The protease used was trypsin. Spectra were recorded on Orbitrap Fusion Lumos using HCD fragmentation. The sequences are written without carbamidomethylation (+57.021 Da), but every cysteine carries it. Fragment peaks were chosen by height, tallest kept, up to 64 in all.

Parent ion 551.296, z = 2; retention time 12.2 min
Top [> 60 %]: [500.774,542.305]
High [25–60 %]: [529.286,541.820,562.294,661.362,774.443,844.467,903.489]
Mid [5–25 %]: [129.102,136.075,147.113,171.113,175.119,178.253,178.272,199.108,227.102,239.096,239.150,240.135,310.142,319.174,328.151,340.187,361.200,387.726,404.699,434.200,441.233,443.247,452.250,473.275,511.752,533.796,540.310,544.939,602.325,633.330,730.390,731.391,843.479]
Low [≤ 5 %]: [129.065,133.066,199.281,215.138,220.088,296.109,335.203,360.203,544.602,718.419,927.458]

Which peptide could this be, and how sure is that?
TPELVKDGSR (0.99)

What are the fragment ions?
y1 at 175.119, y3 at 319.174, y4 at 434.200, y5 at 562.294, y6 at 661.362, y7 at 774.443, y7²⁺ at 387.726, y8 at 903.489, y8²⁺ at 452.250, y9²⁺ at 500.774, b2 at 199.108, b3 at 328.151, b4 at 441.233, b5 at 540.310, y8-H2O²⁺ at 443.247, b3-H2O at 310.142, a2 at 171.113, internal-PE at 227.102, internal-PEL at 340.187

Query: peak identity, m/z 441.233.
The peak at m/z 441.233 comes from b4, that is, the first 4 residues (TPEL), charge 1+.

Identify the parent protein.
Reticulon-4 (Rtn4, Q99P72), residues 430 to 439.

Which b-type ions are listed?
b2, b3, b4 and b5.